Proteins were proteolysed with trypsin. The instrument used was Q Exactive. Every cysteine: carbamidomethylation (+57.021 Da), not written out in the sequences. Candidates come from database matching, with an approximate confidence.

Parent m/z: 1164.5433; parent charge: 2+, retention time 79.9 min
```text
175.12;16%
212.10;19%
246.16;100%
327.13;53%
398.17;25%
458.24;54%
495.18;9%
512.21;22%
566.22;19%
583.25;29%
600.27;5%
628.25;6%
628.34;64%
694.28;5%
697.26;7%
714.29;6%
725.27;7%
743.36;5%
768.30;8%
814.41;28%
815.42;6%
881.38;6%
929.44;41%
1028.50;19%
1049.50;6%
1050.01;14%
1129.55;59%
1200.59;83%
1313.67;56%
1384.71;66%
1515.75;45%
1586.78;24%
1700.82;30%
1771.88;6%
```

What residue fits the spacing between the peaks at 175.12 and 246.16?
The difference is 71.04, which corresponds to alanine (A), residue mass 71.04.

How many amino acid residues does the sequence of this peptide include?
The peptide is 23 residues long.

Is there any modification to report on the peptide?
No modification to report.

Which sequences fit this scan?
TEPNDANAMALATVDADGLPDAR
Probability correct: 0.99
Could also be: none close

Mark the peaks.
- y1, 175.12
- PN internal, 212.10
- y2, 246.16
- PND internal, 327.13
- PNDA internal, 398.17
- y4, 458.24
- PNDAN internal, 512.21
- PNDANA internal, 583.25
- a6, 600.27
- b6, 628.25
- y6, 628.34
- b7-NH3, 725.27
- y7, 743.36
- y8, 814.41
- y9, 929.44
- y10, 1028.50
- y21++, 1049.50
- y11, 1129.55
- y12, 1200.59
- y13, 1313.67
- y14, 1384.71
- y15, 1515.75
- y16, 1586.78
- y17, 1700.82
- y18, 1771.88

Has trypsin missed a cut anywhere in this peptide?
No.

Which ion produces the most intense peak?
m/z 246.16 is y2: the last 2 residues (AR), charge 1+.